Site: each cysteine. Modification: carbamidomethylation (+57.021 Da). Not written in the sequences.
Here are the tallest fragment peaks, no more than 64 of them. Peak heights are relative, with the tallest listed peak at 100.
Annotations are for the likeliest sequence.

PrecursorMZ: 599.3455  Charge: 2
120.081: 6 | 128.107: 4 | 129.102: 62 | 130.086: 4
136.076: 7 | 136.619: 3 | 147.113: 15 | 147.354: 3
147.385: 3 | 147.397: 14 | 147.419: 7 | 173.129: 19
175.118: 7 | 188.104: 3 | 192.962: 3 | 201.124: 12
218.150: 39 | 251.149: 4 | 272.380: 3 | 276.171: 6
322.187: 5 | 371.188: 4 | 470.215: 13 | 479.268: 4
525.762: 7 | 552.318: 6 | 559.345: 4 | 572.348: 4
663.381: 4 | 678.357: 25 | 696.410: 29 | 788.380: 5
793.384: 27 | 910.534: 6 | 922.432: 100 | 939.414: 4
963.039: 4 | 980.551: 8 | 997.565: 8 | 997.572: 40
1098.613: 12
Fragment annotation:
147.113  y1
218.150  y2
559.345  y5
696.410  y6
910.534  y8
997.565  y9
1098.613  y10
201.124  b2
980.551  b9
129.102  y1-H2O
130.086  y1-NH3
371.188  b4-H2O
173.129  a2
Putative peptide: VTSTIHLIDAK (confidence 0.99)
Formula: C53H92N14O17; Calculated mass: 1196.6765 Da; Explained intensity: 41%; Backbone bonds with an ion: 7 of 10; Organism: Trichoplusia ni

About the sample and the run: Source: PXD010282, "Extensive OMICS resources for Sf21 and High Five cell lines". The study's record names Spodoptera frugiperda and Trichoplusia ni. Recorded for this sample: strain: High Five; material: cells; extract: tryptic peptides, high pH reversed-phase prefractionated; method: MaxQuant Andromeda peak list, HCD FTMS. Enzyme: trypsin. Where isotope peaks gave a fragment's charge, it was converted to its singly charged m/z.